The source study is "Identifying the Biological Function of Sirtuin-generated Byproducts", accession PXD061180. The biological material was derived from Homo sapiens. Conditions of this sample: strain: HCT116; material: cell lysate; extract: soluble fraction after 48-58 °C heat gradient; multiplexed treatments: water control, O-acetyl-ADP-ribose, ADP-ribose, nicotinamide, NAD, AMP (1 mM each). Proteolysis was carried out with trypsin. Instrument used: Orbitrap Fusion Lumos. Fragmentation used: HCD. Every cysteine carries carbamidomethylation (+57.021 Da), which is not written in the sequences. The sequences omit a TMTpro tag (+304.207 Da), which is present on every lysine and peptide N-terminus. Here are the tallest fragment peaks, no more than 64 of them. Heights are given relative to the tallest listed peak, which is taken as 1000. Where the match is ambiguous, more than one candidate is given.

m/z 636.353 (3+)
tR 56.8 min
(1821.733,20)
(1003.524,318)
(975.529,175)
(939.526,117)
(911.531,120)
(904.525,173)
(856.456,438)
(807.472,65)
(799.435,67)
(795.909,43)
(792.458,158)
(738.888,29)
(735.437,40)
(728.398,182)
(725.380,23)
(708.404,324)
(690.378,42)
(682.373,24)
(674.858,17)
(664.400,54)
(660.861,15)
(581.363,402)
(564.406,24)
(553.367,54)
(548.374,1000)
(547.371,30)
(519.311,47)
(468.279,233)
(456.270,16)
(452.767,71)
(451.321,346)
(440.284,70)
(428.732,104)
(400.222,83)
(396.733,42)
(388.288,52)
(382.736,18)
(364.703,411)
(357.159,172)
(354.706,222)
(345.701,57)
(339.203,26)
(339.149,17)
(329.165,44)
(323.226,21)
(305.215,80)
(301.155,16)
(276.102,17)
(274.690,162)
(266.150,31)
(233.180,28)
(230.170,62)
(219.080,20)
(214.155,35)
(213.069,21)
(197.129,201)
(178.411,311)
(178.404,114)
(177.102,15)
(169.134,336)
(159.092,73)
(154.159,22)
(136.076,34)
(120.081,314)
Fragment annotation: 451.321: y(1) +K, 548.374: y(2) +P, 274.690: y(2)++, 708.404: y(3) +C, 354.706: y(3)++, 807.472: y(4) +V, 904.525: y(5) +P, 452.767: y(5)++, 468.279: b(1) +Y, 581.363: b(2) +I, 728.398: b(3) +M(+15.99), 799.435: b(4) +A, 856.456: b(5) +G, 1003.524: b(6) +F, 664.400: b(3)-CH4SO, 735.437: b(4)-CH4SO, 792.458: b(5)-CH4SO, 939.526: b(6)-CH4SO, 440.284: a(1), 553.367: a(2), 975.529: a(6), 169.134: int(PV-CO), 197.129: int(PV), 219.080: int(M(+15.99)A), 276.102: int(M(+15.99)AG), 357.159: int(PVC), 120.081: imm(F), 136.076: imm(Y), 305.215: intact tag
Rank 1: YIM(+15.99)AGFPVCPK - 0.99
Mods: oxidation on M3; Elemental formula: C76[13C]14H141N15[15N]4O21S2; Matched intensity: 74%; Bond coverage: 10 of 10; Protein match: 2',5'-phosphodiesterase 12 (PDE12, Q6L8Q7); Protein's organism: Homo sapiens; Observed mass: 1906.037 Da; Order taken from the database: none